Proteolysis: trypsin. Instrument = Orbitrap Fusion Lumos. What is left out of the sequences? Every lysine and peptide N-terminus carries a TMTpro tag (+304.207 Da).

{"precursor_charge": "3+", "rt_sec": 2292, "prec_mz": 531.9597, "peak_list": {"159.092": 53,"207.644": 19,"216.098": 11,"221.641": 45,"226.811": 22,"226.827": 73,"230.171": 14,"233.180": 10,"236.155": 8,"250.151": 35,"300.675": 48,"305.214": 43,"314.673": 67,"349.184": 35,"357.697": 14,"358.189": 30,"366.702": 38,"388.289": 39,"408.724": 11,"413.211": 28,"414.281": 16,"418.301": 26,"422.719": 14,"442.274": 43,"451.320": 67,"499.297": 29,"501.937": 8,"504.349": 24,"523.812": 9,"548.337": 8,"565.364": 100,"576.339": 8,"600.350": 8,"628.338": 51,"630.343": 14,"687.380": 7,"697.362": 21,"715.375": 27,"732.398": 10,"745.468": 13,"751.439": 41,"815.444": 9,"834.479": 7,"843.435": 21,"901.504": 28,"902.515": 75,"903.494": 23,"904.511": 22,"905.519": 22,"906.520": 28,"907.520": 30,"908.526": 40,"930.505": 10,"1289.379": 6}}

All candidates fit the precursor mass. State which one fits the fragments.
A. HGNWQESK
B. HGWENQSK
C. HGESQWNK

HGESQWNK, choice C. Counting the matched b and y ions gives 5 for A, 5 for B and 12 for C.

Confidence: firm
Fragment ions:
ion	m/z
y1 +K	451.320
y2 +N	565.364
y3 +W	751.439
b1 +H	442.274
b1++	221.641
b2 +G	499.297
b2++	250.151
b3 +E	628.338
b3++	314.673
b4 +S	715.375
b4++	358.189
b5 +Q	843.435
y2-NH3	548.337
b4-H2O	697.362
b4-H2O++	349.184
b5-H2O++	413.211
a1	414.281
a4	687.380
SQ internal	216.098
immonium W	159.092
whole tag	305.214